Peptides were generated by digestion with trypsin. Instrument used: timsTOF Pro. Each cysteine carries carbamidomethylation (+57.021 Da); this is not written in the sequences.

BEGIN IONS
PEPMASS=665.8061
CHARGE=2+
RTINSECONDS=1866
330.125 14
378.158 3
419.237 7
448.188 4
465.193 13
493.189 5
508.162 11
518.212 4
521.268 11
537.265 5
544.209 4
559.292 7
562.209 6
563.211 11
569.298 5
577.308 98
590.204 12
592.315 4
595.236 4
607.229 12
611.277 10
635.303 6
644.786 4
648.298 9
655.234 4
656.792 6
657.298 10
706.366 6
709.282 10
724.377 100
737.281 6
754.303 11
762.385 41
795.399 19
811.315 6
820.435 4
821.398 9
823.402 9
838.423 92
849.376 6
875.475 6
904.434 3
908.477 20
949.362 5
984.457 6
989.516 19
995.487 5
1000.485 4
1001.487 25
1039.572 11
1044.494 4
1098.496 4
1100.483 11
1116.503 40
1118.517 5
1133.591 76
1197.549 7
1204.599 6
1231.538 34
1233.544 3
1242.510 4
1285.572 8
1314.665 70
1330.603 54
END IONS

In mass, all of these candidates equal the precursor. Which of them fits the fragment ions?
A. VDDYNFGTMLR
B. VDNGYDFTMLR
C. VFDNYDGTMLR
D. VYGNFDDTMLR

Option A. Per candidate, the matched b and y ions number 12 for A, 4 for B, 5 for C and 3 for D.

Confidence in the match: high
Identified fragments: 419.237 -> y3 +MLR; 577.308 -> y5 +GT; 724.377 -> y6 +F; 838.423 -> y7 +N; 1001.487 -> y8 +Y; 1116.503 -> y9 +D; 1231.538 -> y10 +D; 330.125 -> b3 +VDD; 493.189 -> b4 +Y; 607.229 -> b5 +N; 754.303 -> b6 +F; 811.315 -> b7 +G; 559.292 -> y5-18; 706.366 -> y6-18; 821.398 -> y7-17; 984.457 -> y8-17; 1098.496 -> y9-18; 590.204 -> b5-17; 737.281 -> b6-17; 465.193 -> a4; 656.792 -> p-18^2; 657.298 -> p-17^2; 1330.603 -> p; 508.162 -> int(DDYN)
Further peaks fit a co-eluting peptide: AGNVNLPQWGFK, 2+, precursor 665.84. Ions: 569.298 -> b6; 762.385 -> y6; 875.475 -> y7; 989.516 -> y8